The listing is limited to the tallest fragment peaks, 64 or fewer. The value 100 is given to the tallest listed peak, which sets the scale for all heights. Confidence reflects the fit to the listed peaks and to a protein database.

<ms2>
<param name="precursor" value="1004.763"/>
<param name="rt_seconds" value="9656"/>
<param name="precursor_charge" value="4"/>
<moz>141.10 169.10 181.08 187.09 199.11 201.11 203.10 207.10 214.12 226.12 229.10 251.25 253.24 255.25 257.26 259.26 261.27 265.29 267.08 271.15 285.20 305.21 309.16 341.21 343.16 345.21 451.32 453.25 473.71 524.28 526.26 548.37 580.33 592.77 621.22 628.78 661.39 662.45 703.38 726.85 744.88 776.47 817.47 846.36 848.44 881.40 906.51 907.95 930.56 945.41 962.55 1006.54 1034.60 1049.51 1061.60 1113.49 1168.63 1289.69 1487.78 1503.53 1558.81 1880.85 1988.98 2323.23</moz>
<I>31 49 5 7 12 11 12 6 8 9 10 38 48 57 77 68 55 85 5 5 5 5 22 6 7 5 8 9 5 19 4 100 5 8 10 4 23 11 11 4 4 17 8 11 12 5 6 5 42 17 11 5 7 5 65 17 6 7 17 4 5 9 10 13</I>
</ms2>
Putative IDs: {"(+304.21)-IQDVGLMPMGGM(+15.99)MPGAVPAAAAAAPEVAEGEDIPK(+304.21)": "tentative", "(+304.21)-IQDVGLMPMGGMM(+15.99)PGAVPAAAAAAPEVAEGEDIPK(+304.21)": "tentative"}
The peaks do not settle the modification site.
Ion assignments for the leading candidate: 451.32 -> y1, 548.37 -> y2, 776.47 -> y4, 962.55 -> y6, 1487.78 -> y11, 1558.81 -> y12, 661.39 -> b3, 817.47 -> b5, 930.56 -> b6, 1061.60 -> b7, 1289.69 -> b9, 1988.98 -> b17-NH3, 214.12 -> int. AAA, 226.12 -> int. PGA, 343.16 -> int. QDV, 621.22 -> int. PMGGM(+15.99)M, 305.21 -> cleaved tag

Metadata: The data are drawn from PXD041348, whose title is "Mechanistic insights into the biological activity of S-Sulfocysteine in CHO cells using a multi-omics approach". The sample under study is from Cricetulus griseus. Conditions of this sample: run type: fraction series; strain: CHO-K1 GS; material: cells; extract: tryptic peptides, high pH reversed-phase fraction; fraction: fraction 3. Proteins were proteolysed with trypsin. The peptides were measured on timsTOF Pro.